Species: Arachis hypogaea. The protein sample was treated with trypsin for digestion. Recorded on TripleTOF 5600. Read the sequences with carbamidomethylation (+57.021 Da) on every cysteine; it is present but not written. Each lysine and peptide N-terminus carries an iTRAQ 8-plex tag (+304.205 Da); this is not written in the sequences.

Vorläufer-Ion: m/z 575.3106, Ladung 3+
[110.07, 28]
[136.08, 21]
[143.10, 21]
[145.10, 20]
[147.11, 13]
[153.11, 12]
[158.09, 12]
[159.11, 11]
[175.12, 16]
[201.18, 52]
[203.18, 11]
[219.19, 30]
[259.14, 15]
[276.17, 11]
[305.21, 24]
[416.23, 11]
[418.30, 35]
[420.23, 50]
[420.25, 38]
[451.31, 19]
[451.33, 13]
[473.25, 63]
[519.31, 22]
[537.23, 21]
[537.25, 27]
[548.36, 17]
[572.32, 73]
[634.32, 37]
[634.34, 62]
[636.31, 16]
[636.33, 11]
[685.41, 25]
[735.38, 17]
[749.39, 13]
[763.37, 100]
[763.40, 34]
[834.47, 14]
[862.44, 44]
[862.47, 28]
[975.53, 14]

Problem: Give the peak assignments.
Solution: 175.12 -> y1 +R | 276.17 -> y2 +T | 537.25 -> y5 +GGM[Oxidation] | 636.31 -> y6 +V | 749.39 -> y7 +L | 862.47 -> y8 +L | 420.23 -> b1 +D | 519.31 -> b2 +V | 634.34 -> b3 +D | 763.37 -> b4 +E | 862.44 -> b5 +V | 975.53 -> b6 +L | 158.09 -> y1-NH3 | 259.14 -> y2-NH3 | 473.25 -> y5-CH4SO | 735.38 -> a4 | 305.21 -> intact tag

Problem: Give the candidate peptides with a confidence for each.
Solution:
- DVDEVLLVGGM[Oxidation]TR (prob. 99%)

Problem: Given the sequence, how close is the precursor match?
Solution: Calc. m/z 575.3116, error -1.7 ppm.